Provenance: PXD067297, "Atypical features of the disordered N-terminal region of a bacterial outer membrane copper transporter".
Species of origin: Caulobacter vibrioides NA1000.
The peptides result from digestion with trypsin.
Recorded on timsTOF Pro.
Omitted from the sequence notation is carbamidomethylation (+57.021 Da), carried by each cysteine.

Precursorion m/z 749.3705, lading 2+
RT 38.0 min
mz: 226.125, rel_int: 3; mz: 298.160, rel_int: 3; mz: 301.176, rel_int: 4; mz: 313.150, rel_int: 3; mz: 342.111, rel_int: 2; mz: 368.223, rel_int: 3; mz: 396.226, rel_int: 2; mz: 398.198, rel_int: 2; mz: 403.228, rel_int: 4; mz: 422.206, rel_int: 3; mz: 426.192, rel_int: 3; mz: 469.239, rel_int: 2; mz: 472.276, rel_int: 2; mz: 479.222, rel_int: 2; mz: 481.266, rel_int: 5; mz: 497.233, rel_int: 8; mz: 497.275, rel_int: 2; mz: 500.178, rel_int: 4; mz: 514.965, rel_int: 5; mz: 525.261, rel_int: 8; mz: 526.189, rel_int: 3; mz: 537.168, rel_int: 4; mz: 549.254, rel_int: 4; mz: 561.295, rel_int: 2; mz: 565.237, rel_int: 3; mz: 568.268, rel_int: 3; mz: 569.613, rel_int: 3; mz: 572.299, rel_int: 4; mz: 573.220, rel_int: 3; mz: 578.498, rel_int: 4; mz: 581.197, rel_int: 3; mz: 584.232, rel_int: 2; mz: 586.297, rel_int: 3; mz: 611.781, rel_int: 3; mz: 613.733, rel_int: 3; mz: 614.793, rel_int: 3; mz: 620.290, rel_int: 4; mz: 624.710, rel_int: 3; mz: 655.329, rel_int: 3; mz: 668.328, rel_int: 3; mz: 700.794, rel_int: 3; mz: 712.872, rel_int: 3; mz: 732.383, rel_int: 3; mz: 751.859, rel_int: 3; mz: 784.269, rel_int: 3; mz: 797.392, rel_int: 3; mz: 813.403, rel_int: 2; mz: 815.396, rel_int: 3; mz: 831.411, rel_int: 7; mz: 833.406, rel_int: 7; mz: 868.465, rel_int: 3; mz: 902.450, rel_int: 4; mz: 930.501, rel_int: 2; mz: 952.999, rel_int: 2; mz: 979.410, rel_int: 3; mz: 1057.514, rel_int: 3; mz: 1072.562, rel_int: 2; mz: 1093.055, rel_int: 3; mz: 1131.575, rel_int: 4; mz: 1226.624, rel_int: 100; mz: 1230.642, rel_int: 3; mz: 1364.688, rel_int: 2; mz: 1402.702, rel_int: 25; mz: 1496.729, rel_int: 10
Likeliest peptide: unknown